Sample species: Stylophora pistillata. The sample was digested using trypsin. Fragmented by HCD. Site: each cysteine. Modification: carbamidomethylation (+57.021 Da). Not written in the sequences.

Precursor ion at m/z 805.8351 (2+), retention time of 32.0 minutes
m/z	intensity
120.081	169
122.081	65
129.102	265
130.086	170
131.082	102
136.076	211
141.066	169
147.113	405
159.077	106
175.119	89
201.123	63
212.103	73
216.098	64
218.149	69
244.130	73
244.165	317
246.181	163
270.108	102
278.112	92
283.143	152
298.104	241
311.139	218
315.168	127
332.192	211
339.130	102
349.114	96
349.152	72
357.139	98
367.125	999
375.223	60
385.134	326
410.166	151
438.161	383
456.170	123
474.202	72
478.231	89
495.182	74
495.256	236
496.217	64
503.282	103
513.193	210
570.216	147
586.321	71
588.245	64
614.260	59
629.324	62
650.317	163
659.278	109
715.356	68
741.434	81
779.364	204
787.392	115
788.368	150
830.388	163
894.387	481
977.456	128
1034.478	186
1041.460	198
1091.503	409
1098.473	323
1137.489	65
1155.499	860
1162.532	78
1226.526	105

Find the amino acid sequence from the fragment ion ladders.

The precursor has m/z 805.8351 and charge 2+, which gives a neutral mass of 1609.656 Da.

y ladder, starting at 19.018 for water plus a proton, read from the C-terminus:
y1 147.113: +128.095 = K
y2 246.181: +99.068 = V
y3 375.223: +129.042 = E
y4 503.282: +128.059 = Q
y5 650.317: +147.035 = M(+15.99)
y6 779.364: +129.047 = E
y7 894.387: +115.023 = D
y8 1041.460: +147.073 = F
y9 1098.473: +57.013 = G
y10 1155.499: +57.026 = G
y11 1226.526: +71.027 = A
Delta (MH+ - last y): 384.14 = an unresolved gap

Here is the b series, read from the N-terminus and starting from a proton (1.007):
b? 298.104: +297.097 = a gap that could be C(+57.02) + H
b? 385.134: +87.030 = S
b? 456.170: +71.036 = A
b? 513.193: +57.023 = G
b? 570.216: +57.023 = G

Putting the steps together: <297.097>SAGGFDEM(ox)QEVK. This is not a full sequence.

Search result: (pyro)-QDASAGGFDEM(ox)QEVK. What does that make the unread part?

(pyro)-QDA weighs 297.096, for the gap of 297.097.
Calculated mass 1609.657 Da; observed 1609.656 Da.

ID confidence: very strong
Annotated peaks:
147.11 → y1
246.18 → y2
375.22 → y3
503.28 → y4
650.32 → y5
779.36 → y6
894.39 → y7
1041.46 → y8
1098.47 → y9
1155.50 → y10
1226.53 → y11
298.10 → b3
385.13 → b4
456.17 → b5
513.19 → b6
570.22 → b7
129.10 → y1-H2O
130.09 → y1-NH3
586.32 → y5-CH4SO
830.39 → y7-CH4SO
977.46 → y8-CH4SO
1034.48 → y9-CH4SO
1091.50 → y10-CH4SO
1137.49 → y10-H2O
1162.53 → y11-CH4SO
367.13 → b4-H2O
438.16 → b5-H2O
495.18 → b6-H2O
270.11 → a3
357.14 → a4
131.08 → int AS-CO
141.07 → int AS-H2O
159.08 → int AS
216.10 → int SAG
120.08 → imm F